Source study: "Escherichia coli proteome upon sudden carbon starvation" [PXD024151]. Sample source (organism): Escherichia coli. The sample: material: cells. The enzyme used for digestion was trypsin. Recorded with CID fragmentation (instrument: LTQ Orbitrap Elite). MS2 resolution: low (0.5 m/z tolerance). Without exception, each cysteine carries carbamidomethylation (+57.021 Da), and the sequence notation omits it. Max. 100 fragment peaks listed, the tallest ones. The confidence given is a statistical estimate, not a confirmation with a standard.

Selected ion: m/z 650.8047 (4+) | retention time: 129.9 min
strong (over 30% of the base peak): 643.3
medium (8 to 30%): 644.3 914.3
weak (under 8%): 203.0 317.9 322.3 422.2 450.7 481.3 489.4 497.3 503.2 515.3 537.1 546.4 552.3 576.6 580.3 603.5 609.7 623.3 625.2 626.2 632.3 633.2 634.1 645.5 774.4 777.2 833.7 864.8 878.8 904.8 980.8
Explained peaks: 643.3 -> y6, 322.3 -> y6²⁺, 774.4 -> y7 +M, 203.0 -> b2 +TT, 864.8 -> b16²⁺, 914.3 -> b17²⁺ +V, 644.3 -> y6 isotope
Ranked matches: {"TTDVTGTIELPEGVEM[Oxidation]VMPGDNIK and a calcium ion in place of two protons (+37.947 Da), position not fixed by the fragments": "40%", "none of these": "60%"}
Precursor neutral mass: 2599.190 Da